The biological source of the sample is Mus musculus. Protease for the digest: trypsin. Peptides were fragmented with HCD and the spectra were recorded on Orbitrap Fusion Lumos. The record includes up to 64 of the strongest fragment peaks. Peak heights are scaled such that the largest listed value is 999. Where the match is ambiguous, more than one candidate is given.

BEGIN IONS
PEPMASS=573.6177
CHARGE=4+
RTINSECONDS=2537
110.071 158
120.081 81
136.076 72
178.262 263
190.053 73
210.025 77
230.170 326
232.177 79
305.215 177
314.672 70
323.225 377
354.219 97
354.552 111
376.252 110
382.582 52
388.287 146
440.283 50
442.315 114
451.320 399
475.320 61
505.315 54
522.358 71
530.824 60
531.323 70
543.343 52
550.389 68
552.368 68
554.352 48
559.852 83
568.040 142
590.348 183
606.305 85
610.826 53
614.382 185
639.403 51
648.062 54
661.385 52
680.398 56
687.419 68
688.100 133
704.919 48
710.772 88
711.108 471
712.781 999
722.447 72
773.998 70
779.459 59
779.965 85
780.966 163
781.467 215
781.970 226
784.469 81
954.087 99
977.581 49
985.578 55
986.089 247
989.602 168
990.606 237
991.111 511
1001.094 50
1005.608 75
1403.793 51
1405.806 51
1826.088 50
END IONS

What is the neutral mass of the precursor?
2290.442 Da, which is the difference m/z − 1.00728 multiplied by 4.

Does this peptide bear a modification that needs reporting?
Yes, it carries a TMTpro tag on the N-terminus, a TMTpro tag on K6, a TMTpro tag on K9 and a TMTpro tag on K10.

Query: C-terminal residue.
Lysine, K.

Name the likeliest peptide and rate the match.
[+304.2071]-AVDALK[+304.2071]SDK[+304.2071]K[+304.2071] - 99%

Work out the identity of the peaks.
451.32 = y1, 442.32 = y2++, 543.34 = y4++, 568.04 = y7+++, 639.40 = y9+++, 376.25 = b1, 475.32 = b2, 590.35 = b3, 661.39 = b4, 704.92 = b8++, 614.38 = b9+++, 305.22 = whole tag

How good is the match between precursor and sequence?
Calc. m/z 573.6164, error +2.2 ppm.

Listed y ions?
y1, y2, y4, y7 and y9.